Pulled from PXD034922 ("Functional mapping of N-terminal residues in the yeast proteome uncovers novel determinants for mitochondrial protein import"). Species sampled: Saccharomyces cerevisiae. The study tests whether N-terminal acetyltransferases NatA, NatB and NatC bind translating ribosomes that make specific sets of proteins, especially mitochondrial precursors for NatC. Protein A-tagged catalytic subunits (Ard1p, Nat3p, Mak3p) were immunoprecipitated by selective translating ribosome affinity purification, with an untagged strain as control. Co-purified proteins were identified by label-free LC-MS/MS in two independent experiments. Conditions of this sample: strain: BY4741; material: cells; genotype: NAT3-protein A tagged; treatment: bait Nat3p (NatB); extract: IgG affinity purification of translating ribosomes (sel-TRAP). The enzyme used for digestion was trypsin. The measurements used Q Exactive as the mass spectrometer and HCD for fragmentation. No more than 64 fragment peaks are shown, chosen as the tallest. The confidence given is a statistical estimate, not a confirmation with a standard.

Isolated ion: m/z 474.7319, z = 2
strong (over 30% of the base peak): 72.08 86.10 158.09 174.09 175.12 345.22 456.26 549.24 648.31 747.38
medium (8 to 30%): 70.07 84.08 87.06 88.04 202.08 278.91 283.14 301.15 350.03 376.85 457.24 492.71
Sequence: NSVVNEMR
Assignment confidence: 99%
Other possibilities: none in contention
Elemental formula: C37H65N13O14S; Theoretical neutral mass: 947.4495 Da; Error: -0.2 ppm; Bond coverage: 4 of 7; Protein match: Protein CFT1 (CFT1, Q06632); Protein positions: 1012-1019; Residues the ladder does not order: N1-S2, N5-M7
Ion assignments: 175.12: y1; 648.31: y5; 72.08: imm(V); 158.09: y1-NH3; 174.09: a2; 549.24: y4; 747.38: y6; 202.08: b2; 301.15: b3; 87.06: a1; 283.14: b3-H2O